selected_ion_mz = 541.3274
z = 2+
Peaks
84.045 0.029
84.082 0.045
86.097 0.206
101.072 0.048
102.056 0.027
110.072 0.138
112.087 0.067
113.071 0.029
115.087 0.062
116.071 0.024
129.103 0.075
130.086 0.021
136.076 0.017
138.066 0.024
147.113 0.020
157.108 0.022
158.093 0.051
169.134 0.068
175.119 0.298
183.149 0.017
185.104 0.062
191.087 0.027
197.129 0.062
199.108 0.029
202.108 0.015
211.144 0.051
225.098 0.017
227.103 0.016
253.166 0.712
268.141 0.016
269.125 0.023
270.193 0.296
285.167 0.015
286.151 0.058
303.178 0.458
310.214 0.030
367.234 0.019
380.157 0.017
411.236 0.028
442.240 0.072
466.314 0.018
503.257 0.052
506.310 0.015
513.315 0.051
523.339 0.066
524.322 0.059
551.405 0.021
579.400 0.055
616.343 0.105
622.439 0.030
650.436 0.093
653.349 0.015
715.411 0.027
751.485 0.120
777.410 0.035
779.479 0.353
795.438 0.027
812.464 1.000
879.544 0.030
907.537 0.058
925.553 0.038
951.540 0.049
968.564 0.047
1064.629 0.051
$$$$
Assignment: IPVARLEAGR
Confidence: 65%
Lower-ranked matches: IPVRALEAGR, 30%
Peak annotations (first sequence): y3 at 303.178 | b7 at 779.479 | y1 at 175.119 | immonium L/I at 86.097 | a7 at 751.485 | b6 at 650.436 | immonium R-NH3 at 112.087 | b9 at 907.537 | y3-NH3 at 286.151 | b2 at 211.144 | y1-NH3 at 158.093 | y9-NH3 at 951.540 | y9 at 968.564 | b3 at 310.214 | a6 at 622.439 | a9 at 879.544 | immonium E-H2O at 84.045 | immonium E at 102.056 | y1-H2O at 157.108 | a2 at 183.149 | y3-H2O at 285.167

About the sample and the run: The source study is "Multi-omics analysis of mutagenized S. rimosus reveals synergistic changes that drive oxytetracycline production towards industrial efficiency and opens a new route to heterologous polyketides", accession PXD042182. The sample derives from Streptomyces rimosus subsp. rimosus. Sample conditions: material: cells. Digestion enzyme: trypsin. Tandem mass spectra were obtained on Q Exactive HF. The peak lists were processed by MaxQuant, which moves fragments of known charge to their 1+ m/z.